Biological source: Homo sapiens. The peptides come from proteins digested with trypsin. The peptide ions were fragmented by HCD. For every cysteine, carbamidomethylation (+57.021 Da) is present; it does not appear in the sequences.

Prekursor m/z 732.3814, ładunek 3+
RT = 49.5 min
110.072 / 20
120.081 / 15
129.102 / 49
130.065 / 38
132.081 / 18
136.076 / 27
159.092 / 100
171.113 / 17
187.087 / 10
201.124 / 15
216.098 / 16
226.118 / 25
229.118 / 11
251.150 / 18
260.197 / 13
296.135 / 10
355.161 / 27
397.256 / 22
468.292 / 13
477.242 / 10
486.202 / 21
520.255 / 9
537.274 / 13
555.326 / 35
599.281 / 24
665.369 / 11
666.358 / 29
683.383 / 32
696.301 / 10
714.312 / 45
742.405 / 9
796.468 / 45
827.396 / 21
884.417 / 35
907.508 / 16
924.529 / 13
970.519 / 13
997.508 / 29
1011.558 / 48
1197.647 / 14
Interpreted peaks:
mz,ion
260.197,y2
397.256,y3
468.292,y4
555.326,y5
683.383,y6
796.468,y7
924.529,y8
1011.558,y9
1197.647,y10
129.102,y1-H2O
665.369,y6-H2O
666.358,y6-NH3
907.508,y8-NH3
251.150,b2-H2O
201.124,ID-CO internal
216.098,SQ internal
226.118,PQ internal
229.118,ID internal
296.135,SAH internal
355.161,PQE internal
486.202,PQEM internal
714.312,PQEMID internal
110.072,immonium H
159.092,immonium W
Peptide call: [Carbamyl]-KPQEMIDIWSQLQSAHLK
Assignment confidence: high, 99%
Modifications: carbamylation on the N-terminus
Calculated mass: 2194.1205 Da
Cleavages seen: 9 of 17
From protein: N-acetyllactosaminide beta-1,3-N-acetylglucosaminyltransferase 2 (B3GNT2, Q9NY97)
Location: 379-396
Protein's organism: Homo sapiens
Neutral mass: 2194.122 Da
Order taken from the database: K1-I8, L17-K18